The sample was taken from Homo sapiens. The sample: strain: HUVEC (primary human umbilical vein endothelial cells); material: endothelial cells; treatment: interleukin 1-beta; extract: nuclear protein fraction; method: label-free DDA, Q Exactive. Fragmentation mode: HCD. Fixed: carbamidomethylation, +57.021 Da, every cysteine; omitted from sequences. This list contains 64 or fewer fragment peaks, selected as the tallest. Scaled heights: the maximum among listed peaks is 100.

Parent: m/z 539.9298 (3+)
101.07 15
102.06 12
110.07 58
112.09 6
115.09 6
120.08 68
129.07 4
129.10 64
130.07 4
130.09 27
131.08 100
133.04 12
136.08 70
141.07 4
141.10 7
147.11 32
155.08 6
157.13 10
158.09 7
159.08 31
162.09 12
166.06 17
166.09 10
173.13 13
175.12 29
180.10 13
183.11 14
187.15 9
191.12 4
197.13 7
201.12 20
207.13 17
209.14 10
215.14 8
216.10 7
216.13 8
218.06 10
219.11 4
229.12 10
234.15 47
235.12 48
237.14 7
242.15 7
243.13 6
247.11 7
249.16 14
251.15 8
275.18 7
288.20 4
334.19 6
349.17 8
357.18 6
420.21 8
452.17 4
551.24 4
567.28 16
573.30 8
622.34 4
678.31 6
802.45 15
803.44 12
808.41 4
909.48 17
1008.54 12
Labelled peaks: Q immonium = 101.07, H immonium = 110.07, F immonium = 120.08, int. AG = 129.07, y1-H2O = 129.10, y1-NH3 = 130.09, a2 = 131.08, C(cam) immonium = 133.04, b2-H2O = 141.07, y1 = 147.11, b2 = 159.08, y3-H2O 2+ = 166.09, int. VT-CO = 173.13, int. VT-H2O = 183.11, int. TL-CO = 187.15, int. FA-CO = 191.12, int. TL-H2O = 197.13, int. VT = 201.12, int. PH-CO = 207.13, int. HV-CO = 209.14, int. TL = 215.14, b3 = 216.10, y2-H2O = 216.13, int. GC = 218.06, int. FA = 219.11, y2 = 234.15, int. PH = 235.12, int. HV = 237.14, int. LQ = 242.15, int. PHV = 334.19, y3 = 349.17, y4 = 420.21, int. GCPH = 452.17, y5 = 567.28, y10 2+ = 573.30, y6-NH3 = 678.31, y8 = 909.48, y9 = 1008.54
Rank 1: SAGCPHVTLQFADSK
Match confidence: very high
Mods: only the fixed ones
Calculated monoisotopic mass: 1616.7617 Da
Bond coverage: 10 of 14
Source protein: Staphylococcal nuclease domain-containing protein 1 (SND1, Q7KZF4)
Observed mass: 1616.768 Da